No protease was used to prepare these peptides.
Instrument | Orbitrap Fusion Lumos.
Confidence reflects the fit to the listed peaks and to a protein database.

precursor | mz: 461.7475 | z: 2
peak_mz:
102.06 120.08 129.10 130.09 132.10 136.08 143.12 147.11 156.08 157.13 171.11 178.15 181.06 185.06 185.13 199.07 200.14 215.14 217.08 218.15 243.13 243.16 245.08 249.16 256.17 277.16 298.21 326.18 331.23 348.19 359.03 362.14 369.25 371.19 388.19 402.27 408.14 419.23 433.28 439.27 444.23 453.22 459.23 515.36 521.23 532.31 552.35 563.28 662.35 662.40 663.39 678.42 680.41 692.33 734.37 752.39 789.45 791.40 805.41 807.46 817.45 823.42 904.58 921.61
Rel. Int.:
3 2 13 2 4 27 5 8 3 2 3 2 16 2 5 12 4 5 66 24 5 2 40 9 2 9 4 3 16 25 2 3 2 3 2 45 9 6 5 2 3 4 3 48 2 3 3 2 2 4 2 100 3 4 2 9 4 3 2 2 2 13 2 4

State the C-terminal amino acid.
Lysine, i.e. K.

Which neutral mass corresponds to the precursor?
Multiplying (m/z − 1.00728) by 2 gives a neutral mass of 921.480 Da.

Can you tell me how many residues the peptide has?
8 residues in total.

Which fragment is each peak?
102.06: E immonium, 129.10: y1-18, 130.09: y1-17, 136.08: Y immonium, 147.11: y1, 157.13: internal IA-28, 185.13: internal IA, 200.14: y2-18, 217.08: a2, 218.15: y2, 245.08: b2, 249.16: internal YI-28, 256.17: internal AIA, 277.16: internal YI, 298.21: internal IAI, 331.23: y3, 348.19: internal YIA, 369.25: internal IAIA, 402.27: y4, 408.14: b3, 515.36: y5, 521.23: b4, 678.42: y6, 789.45: y7-18, 807.46: y7

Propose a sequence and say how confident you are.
{"DEYIAIAK": "confident, 99%"}

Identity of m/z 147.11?
m/z 147.11 represents y1, namely the last residue (K), charge 1+.